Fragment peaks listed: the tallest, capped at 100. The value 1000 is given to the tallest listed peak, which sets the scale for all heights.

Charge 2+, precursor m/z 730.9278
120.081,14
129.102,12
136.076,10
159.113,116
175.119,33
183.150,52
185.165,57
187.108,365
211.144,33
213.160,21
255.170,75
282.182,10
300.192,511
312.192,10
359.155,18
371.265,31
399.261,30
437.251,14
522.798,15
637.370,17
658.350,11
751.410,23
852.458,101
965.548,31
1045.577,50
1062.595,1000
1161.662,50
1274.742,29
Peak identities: y1 (175.119), y3 (437.251), y5 (637.370), y6 (751.410), y7 (852.458), y8 (965.548), y9 (1062.595), y10 (1161.662), y11 (1274.742), b2 (187.108), b3 (300.192), b4 (399.261), y9-NH3 (1045.577), y9-H2O²⁺ (522.798), b3-H2O (282.182), a2 (159.113), a4 (371.265), int PL-CO (183.150), int VL-CO (185.165), int PL (211.144), int VL (213.160), int PLT (312.192), imm(Y) (136.076)
Call: SVLVPLTNSLYVR (confidence 99%)
Modifications: none
Monoisotopic mass: 1459.8399 Da
Precursor error: +0.8 ppm
Explained intensity: 95%
Bond coverage: 9 of 12
Residues the ladder does not order: S1-V2, S9-L10, Y11-V12

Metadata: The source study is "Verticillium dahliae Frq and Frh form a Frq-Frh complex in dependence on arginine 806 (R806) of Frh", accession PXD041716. The sample originates from Verticillium dahliae JR2. Recorded for this sample: strain: JR2; material: mycelium; medium: simulated xylem medium; time: 2 days; extract: GFP pull-down eluate. Protein digestion was performed with trypsin. Instrument = Q Exactive HF. The peak lists were processed by MaxQuant, which moves fragments of known charge to their 1+ m/z.